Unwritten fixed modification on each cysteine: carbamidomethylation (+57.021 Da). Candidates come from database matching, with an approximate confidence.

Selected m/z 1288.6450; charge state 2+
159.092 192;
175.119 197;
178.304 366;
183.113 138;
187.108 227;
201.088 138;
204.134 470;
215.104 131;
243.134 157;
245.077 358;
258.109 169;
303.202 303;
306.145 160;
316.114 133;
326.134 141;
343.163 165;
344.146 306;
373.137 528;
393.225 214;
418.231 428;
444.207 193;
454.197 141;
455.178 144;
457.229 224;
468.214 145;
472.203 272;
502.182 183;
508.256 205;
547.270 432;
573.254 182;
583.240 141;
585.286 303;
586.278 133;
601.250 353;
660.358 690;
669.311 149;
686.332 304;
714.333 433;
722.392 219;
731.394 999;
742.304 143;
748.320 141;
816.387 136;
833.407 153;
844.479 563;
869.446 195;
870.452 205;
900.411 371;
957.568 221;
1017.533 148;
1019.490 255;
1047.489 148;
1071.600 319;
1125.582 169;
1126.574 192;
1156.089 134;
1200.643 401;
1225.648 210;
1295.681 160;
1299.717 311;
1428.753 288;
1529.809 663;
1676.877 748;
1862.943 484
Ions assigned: 204.13 -> y2, 303.20 -> y3, 418.23 -> y4, 547.27 -> y5, 660.36 -> y6, 731.39 -> y7, 844.48 -> y8, 957.57 -> y9, 1071.60 -> y10, 1200.64 -> y11, 1299.72 -> y12, 1428.75 -> y13, 1529.81 -> y14, 1676.88 -> y15, 1862.94 -> y16, 258.11 -> b3, 373.14 -> b4, 472.20 -> b5, 601.25 -> b6, 714.33 -> b7, 900.41 -> b8, 1047.49 -> b9, 187.11 -> y2-NH3, 454.20 -> b5-H2O, 583.24 -> b6-H2O, 444.21 -> a5, 573.25 -> a6, 686.33 -> a7, 1019.49 -> a9, 201.09 -> AE internal, 215.10 -> DV internal, 243.13 -> EL internal, 245.08 -> ED internal, 316.11 -> AED internal, 326.13 -> EDV-H2O internal, 343.16 -> VEN internal, 344.15 -> EDV internal, 457.23 -> DVEL internal, 159.09 -> imm. W
Peptide: GAEDVELWFTEVENLLALEDVGK (99%)
Elemental formula: C116H178N26O40; Monoisotopic mass: 2575.2694 Da; Share of listed intensity explained: 74%; Cleavages seen: 19 of 22; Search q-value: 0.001; Order taken from the database: G1-E3, G22-K23

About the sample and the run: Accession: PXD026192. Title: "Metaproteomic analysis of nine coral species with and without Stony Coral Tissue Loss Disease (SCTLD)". Conditions of this sample: organism: Diploria labyrinthiformis; material: coral nubbin (tissue with skeleton). The peptides come from proteins digested with trypsin. Spectrometer: Orbitrap Fusion Lumos.